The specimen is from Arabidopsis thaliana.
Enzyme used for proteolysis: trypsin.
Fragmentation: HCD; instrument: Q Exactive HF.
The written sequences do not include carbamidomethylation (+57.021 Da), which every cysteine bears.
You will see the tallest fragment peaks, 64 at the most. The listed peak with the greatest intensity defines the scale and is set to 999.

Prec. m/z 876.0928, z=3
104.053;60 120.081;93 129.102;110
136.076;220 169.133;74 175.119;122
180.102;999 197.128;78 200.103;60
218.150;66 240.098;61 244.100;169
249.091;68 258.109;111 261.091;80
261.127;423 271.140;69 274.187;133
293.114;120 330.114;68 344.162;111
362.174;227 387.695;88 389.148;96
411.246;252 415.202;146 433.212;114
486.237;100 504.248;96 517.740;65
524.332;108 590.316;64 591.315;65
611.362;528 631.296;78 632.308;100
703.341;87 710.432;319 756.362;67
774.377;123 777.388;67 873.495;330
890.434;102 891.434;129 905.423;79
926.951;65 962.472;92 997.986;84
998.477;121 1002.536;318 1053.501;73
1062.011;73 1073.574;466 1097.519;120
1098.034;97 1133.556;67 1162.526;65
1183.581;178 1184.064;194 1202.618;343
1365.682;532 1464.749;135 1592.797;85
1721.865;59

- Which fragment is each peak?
  y1 at 175.119, y2 at 274.187, y3 at 411.246, y4 at 524.332, y5 at 611.362, y6 at 710.432, y7 at 873.495, y8 at 1002.536, y9 at 1073.574, y10 at 1202.618, y11 at 1365.682, y12 at 1464.749, y13 at 1592.797, y14 at 1721.865, y15^2+ at 926.951, y16^2+ at 962.472, y17^2+ at 997.986, y18^2+ at 1062.011, y21^2+ at 1183.581, b2 at 261.127, b3 at 362.174, b4 at 433.212, b5 at 504.248, b6 at 632.308, b7 at 703.341, b8 at 774.377, b9 at 905.423, b11 at 1162.526, y18-NH3^2+ at 1053.501, b2-CH4SO at 197.128, b3-H2O at 344.162, b4-H2O at 415.202, b5-H2O at 486.237, int AQ at 200.103, int EQ-H2O at 240.098, int M[+15.9949]T at 249.091, int EQ at 258.109, int ME at 261.091, int AAQ at 271.140, int YE at 293.114, int MEQ at 389.148, imm(M) at 104.053, imm(Y) at 136.076

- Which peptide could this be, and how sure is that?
  LM[+15.9949]TAAQAAMEQVYEAEYVSLHVR (confidence 0.99)

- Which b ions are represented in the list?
  b2, b3, b4, b5, b6, b7, b8, b9 and b11.

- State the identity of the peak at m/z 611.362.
  At m/z 611.362: y5, corresponding to the last 5 residues (SLHVR), charge 1+.